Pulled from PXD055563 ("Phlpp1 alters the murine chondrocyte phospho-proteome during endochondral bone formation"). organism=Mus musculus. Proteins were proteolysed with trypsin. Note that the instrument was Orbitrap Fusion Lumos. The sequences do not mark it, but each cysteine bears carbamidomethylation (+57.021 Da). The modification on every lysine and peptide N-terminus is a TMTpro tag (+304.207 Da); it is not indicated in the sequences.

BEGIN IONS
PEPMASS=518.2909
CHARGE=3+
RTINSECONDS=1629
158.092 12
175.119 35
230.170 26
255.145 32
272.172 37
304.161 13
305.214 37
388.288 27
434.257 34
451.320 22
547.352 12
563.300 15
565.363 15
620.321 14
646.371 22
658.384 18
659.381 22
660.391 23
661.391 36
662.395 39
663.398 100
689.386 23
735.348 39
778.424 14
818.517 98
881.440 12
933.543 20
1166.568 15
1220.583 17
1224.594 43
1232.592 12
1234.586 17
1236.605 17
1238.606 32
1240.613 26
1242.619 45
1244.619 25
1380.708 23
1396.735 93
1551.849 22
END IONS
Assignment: EGEN(deam)NKPR (very strong)
Elemental formula: C53[13C]14H111N15[15N]4O22 | Explained intensity: 30% | Backbone bonds with an ion: 5 of 7 | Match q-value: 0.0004 | Precursor neutral mass: 1551.851 Da
Ion assignments: 175.119 is y1 | 272.172 is y2 | 818.517 is y4 | 933.543 is y5 | 434.257 is b1 | 620.321 is b3 | 735.348 is b4 | 158.092 is y1-NH3 | 255.145 is y2-NH3 | 305.214 is tag ion